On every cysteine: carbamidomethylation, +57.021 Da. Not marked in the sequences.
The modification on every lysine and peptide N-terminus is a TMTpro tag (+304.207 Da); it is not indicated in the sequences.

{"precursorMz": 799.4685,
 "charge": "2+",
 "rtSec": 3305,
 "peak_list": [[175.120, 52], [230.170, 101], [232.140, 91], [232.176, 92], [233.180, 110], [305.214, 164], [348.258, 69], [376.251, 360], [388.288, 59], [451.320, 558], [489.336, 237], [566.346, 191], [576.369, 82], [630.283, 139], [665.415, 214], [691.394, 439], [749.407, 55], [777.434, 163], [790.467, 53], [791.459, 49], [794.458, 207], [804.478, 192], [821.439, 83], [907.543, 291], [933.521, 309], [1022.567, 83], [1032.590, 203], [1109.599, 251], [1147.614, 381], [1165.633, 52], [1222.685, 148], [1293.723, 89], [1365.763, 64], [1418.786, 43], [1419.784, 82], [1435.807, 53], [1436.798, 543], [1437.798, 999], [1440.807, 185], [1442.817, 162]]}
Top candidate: AISDIEVDK (confidence 99%)
Mods: only the fixed ones
Theoretical neutral mass: 1596.9220 Da
Matched intensity: 60%
Bond coverage: 8 of 8
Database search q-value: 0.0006
Protein match: Valine--tRNA ligase (Vars1, Q9Z1Q9)
Position in protein: 483-491
Protein's organism: Mus musculus
Precursor neutral mass: 1596.922 Da
Termini: one end was not made by the enzyme
Peak identities: [(305.214, "intact tag"), (348.258, "a1"), (376.251, "b1"), (451.320, "y1"), (489.336, "b2"), (566.346, "y2"), (576.369, "b3"), (665.415, "y3"), (691.394, "b4"), (777.434, "y4-NH3"), (790.467, "precursor-H2O++"), (794.458, "y4"), (804.478, "b5"), (907.543, "y5"), (933.521, "b6"), (1022.567, "y6"), (1032.590, "b7"), (1109.599, "y7"), (1147.614, "b8"), (1222.685, "y8")]

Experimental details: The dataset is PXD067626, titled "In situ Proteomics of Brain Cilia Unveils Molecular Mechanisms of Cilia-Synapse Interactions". The biological material was derived from Mus musculus. Conditions of this sample: extract: streptavidin-enriched biotinylated proteins; fraction: fraction 4. For digestion, trypsin was used. Spectra were acquired by HCD fragmentation.